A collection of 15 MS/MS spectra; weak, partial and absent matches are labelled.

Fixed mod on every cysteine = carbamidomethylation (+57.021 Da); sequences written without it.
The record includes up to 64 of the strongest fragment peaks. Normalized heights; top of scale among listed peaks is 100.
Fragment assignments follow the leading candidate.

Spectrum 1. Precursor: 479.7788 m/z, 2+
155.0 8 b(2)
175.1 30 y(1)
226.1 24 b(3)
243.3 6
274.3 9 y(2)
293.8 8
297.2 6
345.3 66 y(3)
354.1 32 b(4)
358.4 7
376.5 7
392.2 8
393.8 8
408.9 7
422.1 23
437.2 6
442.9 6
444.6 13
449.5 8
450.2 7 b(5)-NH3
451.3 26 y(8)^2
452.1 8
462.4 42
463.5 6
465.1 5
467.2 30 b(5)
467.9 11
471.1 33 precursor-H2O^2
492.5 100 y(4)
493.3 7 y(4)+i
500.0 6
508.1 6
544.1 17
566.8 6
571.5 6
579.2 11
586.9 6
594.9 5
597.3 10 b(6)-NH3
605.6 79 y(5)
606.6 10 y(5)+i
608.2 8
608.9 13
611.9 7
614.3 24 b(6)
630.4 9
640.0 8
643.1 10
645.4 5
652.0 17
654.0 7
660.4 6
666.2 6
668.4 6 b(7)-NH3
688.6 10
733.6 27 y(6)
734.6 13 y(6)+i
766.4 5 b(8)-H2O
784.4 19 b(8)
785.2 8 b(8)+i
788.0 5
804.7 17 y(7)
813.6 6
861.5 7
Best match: GPAQLFAVR [0.95]
Molecular formula: C44H71N13O11

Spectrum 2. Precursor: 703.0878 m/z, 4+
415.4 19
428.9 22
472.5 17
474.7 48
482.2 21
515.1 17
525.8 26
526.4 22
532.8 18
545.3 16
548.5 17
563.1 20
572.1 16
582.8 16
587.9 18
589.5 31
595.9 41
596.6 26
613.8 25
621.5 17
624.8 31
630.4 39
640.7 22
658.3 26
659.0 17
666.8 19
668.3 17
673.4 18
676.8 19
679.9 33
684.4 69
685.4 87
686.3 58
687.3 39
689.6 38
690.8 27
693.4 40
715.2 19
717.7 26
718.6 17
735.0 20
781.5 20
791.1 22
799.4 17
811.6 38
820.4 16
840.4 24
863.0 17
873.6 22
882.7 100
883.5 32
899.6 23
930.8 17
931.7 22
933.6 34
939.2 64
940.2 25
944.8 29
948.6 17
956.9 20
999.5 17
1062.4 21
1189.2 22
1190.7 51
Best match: no confident match

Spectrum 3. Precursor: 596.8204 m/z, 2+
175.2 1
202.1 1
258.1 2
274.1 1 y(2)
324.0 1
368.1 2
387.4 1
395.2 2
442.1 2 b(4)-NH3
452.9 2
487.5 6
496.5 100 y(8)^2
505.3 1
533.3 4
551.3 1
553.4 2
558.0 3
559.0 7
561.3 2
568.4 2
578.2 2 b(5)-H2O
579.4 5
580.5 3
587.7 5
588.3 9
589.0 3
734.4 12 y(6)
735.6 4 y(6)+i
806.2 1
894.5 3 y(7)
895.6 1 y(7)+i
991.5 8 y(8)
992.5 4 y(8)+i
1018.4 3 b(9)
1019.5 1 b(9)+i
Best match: SNPCHPILVR [0.98]
Molecular formula: C51H85N17O14S

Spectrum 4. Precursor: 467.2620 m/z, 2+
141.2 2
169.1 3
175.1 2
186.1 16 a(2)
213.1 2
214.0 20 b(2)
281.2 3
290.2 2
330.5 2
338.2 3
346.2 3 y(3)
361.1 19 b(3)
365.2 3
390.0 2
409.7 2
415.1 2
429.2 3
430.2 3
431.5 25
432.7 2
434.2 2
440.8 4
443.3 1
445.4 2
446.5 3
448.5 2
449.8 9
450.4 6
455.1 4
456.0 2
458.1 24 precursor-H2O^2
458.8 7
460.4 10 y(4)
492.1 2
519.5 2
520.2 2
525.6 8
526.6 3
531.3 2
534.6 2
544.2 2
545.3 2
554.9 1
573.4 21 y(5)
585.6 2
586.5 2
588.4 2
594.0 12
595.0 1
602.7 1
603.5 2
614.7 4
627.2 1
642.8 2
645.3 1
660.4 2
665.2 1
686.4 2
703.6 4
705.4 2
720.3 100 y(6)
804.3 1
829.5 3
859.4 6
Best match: NVFLNGNR [0.90]
Molecular formula: C40H64N14O12

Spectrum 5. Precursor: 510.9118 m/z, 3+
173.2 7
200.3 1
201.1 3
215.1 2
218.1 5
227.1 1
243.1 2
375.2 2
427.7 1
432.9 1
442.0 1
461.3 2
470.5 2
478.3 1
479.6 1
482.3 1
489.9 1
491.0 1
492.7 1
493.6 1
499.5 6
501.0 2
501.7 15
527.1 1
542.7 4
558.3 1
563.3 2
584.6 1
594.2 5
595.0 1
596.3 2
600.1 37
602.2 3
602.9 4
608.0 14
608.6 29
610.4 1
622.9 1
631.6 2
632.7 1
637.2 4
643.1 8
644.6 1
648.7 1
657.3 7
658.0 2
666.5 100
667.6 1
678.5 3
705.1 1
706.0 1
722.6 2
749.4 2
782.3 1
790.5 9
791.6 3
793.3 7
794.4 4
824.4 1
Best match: no confident match

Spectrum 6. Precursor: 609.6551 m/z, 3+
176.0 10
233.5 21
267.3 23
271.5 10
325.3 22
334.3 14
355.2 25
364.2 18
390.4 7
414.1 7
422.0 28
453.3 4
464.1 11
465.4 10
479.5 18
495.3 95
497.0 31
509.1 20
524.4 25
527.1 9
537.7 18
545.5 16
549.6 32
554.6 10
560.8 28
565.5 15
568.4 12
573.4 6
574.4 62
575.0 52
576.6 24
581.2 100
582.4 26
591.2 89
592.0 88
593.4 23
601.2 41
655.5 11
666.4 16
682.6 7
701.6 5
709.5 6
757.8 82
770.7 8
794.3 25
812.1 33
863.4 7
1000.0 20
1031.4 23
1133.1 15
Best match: no reliable match

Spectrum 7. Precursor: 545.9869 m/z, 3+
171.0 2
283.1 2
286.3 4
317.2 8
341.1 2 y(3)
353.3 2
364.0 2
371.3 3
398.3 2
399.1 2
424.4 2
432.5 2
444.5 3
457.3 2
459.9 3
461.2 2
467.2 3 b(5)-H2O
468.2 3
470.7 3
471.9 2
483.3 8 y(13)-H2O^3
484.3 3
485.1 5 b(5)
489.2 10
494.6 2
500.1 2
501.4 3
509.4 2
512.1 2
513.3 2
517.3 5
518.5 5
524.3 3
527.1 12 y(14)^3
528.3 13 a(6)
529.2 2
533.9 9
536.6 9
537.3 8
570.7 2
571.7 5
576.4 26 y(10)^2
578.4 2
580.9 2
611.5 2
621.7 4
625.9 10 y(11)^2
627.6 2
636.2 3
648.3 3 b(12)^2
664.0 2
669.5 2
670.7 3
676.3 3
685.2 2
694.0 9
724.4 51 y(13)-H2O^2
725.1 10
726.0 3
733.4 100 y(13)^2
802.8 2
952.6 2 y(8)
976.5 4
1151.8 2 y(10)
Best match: GLNTVAQLLFTHPPK [0.90]
Molecular formula: C76H122N20O20

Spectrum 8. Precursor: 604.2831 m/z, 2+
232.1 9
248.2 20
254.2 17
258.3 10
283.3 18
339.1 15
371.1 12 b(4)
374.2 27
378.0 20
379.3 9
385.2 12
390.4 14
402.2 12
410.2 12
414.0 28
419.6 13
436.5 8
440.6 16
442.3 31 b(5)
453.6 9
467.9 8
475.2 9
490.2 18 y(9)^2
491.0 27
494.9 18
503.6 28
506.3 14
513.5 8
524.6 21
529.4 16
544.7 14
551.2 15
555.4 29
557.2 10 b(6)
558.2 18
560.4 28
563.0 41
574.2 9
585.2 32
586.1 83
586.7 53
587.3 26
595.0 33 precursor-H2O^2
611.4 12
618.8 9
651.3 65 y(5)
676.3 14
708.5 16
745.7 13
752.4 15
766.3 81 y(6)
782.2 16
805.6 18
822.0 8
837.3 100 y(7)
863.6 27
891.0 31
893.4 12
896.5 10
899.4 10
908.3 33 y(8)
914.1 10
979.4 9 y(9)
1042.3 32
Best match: LDAAADPYDTR [0.85]; else none of these [0.15]
Molecular formula: C51H78N14O20

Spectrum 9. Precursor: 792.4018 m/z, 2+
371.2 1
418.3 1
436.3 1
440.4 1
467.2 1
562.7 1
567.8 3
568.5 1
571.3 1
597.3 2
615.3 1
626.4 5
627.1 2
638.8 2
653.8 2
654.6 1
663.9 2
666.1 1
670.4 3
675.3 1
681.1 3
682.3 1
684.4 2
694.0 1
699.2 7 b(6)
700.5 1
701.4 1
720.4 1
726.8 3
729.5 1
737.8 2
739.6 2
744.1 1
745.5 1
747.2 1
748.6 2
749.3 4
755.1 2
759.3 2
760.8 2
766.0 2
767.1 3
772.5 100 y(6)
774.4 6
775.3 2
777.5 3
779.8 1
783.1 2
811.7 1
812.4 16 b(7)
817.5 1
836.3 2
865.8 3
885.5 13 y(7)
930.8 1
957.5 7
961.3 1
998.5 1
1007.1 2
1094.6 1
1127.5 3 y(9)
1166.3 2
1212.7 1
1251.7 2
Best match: SQLQELIPEQQDR [0.95]
Molecular formula: C66H110N20O25

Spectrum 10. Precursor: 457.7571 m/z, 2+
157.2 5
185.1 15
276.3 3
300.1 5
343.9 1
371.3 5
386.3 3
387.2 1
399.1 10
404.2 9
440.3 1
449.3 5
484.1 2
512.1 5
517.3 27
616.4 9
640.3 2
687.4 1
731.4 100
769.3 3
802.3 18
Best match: no peptide assigned

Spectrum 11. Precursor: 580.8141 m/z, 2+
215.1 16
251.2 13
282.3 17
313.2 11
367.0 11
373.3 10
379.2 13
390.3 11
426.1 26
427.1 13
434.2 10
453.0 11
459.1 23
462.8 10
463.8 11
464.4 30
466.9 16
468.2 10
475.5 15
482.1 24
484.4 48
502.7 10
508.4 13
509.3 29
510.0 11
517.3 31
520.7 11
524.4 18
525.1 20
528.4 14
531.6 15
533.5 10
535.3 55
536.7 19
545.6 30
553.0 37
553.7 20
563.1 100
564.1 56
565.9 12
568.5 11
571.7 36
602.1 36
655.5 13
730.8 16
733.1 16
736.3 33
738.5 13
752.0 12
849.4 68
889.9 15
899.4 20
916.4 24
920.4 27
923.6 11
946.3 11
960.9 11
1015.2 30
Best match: unidentified

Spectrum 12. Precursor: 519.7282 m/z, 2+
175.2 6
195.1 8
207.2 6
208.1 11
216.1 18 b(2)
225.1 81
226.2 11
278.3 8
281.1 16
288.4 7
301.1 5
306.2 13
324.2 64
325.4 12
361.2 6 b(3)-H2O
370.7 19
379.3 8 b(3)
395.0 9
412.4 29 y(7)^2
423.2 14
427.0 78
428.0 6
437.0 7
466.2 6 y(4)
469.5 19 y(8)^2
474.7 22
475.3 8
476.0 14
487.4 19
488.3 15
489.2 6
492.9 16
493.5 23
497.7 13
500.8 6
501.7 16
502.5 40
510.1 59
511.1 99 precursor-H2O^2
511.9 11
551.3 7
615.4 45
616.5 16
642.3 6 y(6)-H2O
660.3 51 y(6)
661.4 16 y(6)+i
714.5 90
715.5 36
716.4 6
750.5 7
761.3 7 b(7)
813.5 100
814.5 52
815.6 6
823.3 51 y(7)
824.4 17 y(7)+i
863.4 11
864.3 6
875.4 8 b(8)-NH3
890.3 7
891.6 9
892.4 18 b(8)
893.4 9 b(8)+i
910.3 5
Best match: TNYHGGMMK [0.80]; else none of these [0.20]

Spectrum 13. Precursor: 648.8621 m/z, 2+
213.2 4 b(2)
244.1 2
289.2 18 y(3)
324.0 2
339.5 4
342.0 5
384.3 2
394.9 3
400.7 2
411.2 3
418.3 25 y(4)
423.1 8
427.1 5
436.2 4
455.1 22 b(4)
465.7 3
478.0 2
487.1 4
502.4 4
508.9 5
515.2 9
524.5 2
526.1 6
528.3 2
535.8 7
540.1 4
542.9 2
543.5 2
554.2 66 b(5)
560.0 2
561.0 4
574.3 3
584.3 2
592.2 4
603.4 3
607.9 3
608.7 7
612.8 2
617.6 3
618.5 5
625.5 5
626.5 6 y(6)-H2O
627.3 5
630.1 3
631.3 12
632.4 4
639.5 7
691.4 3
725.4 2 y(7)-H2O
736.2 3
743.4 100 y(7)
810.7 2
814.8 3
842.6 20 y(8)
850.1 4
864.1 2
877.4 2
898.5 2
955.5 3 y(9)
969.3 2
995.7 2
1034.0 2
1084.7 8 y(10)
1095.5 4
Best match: LVELVVPEEGGR [0.95]
Molecular formula: C57H97N15O19

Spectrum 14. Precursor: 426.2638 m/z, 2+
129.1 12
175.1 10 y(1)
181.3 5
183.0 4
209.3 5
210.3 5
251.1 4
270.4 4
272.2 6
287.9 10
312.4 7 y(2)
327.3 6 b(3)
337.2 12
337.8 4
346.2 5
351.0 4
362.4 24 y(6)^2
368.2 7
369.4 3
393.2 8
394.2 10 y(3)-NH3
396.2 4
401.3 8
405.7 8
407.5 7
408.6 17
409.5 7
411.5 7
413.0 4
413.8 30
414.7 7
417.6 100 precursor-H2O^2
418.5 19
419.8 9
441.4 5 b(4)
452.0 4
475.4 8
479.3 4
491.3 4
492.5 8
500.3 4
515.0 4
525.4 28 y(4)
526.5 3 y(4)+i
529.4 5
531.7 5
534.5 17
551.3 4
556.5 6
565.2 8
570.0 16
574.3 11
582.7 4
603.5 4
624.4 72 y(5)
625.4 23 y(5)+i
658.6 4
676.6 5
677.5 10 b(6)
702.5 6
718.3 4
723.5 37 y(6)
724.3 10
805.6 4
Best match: KVVNVHR [0.90]
Molecular formula: C37H66N14O9

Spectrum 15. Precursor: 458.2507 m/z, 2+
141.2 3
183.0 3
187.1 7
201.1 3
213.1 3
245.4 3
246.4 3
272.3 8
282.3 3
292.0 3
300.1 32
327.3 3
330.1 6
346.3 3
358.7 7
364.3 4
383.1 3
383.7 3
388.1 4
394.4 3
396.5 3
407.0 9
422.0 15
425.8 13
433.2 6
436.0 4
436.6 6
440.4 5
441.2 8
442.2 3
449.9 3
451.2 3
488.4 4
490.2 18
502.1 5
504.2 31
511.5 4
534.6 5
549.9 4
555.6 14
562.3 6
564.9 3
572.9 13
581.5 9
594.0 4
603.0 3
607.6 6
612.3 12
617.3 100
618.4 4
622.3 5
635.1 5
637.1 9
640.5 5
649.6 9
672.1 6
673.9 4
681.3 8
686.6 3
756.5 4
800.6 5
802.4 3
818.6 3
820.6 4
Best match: none found

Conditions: This sample is of Oryza sativa origin. Cleavage enzyme: trypsin. The measurements were made on LTQ Orbitrap. Fragments were measured at unit resolution, so match them within 0.5 m/z.